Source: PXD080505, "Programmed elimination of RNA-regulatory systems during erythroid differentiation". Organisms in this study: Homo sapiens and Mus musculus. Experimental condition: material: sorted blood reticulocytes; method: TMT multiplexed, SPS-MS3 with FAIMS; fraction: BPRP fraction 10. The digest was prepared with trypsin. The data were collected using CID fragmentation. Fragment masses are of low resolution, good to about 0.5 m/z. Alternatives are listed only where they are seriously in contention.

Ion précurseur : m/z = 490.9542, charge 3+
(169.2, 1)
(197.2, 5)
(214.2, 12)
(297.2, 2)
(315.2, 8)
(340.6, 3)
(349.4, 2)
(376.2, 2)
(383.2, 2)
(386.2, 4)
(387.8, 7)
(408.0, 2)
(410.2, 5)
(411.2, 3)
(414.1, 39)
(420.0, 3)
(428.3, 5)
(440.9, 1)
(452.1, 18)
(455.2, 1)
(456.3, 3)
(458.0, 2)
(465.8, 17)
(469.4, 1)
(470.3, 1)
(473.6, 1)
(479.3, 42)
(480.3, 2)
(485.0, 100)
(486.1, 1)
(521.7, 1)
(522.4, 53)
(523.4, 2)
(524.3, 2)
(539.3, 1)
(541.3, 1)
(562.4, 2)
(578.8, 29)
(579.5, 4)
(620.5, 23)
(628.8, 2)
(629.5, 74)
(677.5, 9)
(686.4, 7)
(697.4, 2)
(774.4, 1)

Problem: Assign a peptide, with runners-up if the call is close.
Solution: VNTLIRPDGEK(tmt)
Estimated probability: 99%

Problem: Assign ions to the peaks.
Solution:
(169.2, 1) unknown
(197.2, 5) b2-NH3
(214.2, 12) b2
(297.2, 2) unknown
(315.2, 8) b3
(340.6, 3) unknown
(349.4, 2) unknown
(376.2, 2) y1
(383.2, 2) unknown
(386.2, 4) unknown
(387.8, 7) y5++
(408.0, 2) unknown
(410.2, 5) b4-H2O
(411.2, 3) unknown
(414.1, 39) unknown
(420.0, 3) unknown
(428.3, 5) b4
(440.9, 1) unknown
(452.1, 18) y10-H2O+++
(455.2, 1) unknown
(456.3, 3) unknown
(458.0, 2) unknown
(465.8, 17) y6++
(469.4, 1) unknown
(470.3, 1) unknown
(473.6, 1) unknown
(479.3, 42) unknown
(480.3, 2) unknown
(485.0, 100) prec-H2O+++
(486.1, 1) unknown
(521.7, 1) unknown
(522.4, 53) y7++
(523.4, 2) unknown
(524.3, 2) unknown
(539.3, 1) unknown
(541.3, 1) unknown
(562.4, 2) unknown
(578.8, 29) y8++
(579.5, 4) unknown
(620.5, 23) y9-H2O++
(628.8, 2) unknown
(629.5, 74) y9++
(677.5, 9) y4 or y10-H2O++
(686.4, 7) y10++
(697.4, 2) b6
(774.4, 1) unknown

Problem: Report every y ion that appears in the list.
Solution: y1, y5, y6, y7, y8, y9 and y10.

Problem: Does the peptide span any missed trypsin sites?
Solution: No site was missed.

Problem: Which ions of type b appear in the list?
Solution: b2, b3, b4 and b6.

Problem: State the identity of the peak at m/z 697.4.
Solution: Assignment for m/z 697.4: b6, i.e. the first 6 residues (VNTLIR), charge 1+.